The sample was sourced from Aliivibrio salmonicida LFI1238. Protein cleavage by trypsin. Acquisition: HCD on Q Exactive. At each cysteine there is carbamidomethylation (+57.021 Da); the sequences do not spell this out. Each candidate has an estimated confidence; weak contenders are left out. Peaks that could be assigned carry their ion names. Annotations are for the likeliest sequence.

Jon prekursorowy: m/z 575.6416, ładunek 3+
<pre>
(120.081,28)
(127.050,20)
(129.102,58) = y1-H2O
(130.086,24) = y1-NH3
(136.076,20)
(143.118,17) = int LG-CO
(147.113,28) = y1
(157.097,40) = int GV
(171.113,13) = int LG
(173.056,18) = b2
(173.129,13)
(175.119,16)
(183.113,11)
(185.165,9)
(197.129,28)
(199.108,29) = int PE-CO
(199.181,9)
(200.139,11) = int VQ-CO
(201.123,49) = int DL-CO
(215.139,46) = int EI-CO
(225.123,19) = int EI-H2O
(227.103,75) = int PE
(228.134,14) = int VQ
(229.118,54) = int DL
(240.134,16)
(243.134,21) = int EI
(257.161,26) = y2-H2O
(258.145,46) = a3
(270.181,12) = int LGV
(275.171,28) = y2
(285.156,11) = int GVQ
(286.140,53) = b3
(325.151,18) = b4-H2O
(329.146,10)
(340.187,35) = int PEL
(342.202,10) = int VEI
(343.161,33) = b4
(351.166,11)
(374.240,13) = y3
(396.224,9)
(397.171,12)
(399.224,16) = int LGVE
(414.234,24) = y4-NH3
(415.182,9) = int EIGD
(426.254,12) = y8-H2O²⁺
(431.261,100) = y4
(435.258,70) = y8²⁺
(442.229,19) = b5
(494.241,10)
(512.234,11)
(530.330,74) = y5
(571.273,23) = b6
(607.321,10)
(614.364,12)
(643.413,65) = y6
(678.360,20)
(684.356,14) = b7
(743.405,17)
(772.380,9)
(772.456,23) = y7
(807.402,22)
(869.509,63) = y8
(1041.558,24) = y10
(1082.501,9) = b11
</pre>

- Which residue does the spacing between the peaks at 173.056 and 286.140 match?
  The observed gap, 113.084, agrees with the residue mass of leucine or isoleucine (L/I), 113.084.

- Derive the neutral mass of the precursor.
  The m/z less the proton mass (1.00728), all multiplied by 3, is 1723.903 Da.

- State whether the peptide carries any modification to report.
  No, there is none to report.

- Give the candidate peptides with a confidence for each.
  #1 GDLGVEIGDPELVGVQK 99%

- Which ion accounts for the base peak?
  m/z 431.261, ion y4, the last 4 residues (GVQK), charge 1+.